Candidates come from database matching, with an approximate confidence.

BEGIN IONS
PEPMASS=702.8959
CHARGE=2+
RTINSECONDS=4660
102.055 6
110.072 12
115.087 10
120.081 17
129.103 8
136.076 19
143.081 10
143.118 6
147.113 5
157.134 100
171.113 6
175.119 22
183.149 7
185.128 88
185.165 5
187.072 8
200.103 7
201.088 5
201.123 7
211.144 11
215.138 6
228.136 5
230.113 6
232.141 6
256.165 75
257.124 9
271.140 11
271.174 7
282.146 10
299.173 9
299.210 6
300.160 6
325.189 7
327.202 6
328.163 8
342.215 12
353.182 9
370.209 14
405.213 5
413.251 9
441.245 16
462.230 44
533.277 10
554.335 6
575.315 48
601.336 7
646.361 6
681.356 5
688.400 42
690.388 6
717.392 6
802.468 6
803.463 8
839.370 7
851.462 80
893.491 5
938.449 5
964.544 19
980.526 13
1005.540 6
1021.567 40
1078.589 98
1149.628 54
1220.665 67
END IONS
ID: ALAAGGLYIIGTER
Estimated confidence: possible, 50%
Next best: AIAAGGLYIIGTER - possible, 50%
The I/L forms fit the peaks equally well.
Measured neutral mass: 1403.777 Da
Assignments, taking the likeliest candidate:
m/z 175.119: y1
m/z 405.213: y3
m/z 462.230: y4
m/z 575.315: y5
m/z 688.400: y6
m/z 851.462: y7
m/z 964.544: y8
m/z 1021.567: y9
m/z 1078.589: y10
m/z 1149.628: y11
m/z 1220.665: y12
m/z 185.128: b2
m/z 256.165: b3
m/z 327.202: b4
m/z 441.245: b6
m/z 554.335: b7
m/z 717.392: b8
m/z 157.134: a2
m/z 299.210: a4
m/z 413.251: a6
m/z 115.087: int AA-CO
m/z 143.081: int AA
m/z 143.118: int GL-CO
m/z 171.113: int GL
m/z 200.103: int AAG
m/z 228.136: int GGL
m/z 257.124: int AAGG
m/z 299.173: int AGGL
m/z 102.055: imm. E
m/z 136.076: imm. Y

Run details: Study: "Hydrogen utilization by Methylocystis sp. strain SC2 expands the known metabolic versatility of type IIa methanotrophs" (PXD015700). The sample material stems from Methylocystis hydrogenophila. Digestion of the proteins employed trypsin. The data come from Q Exactive.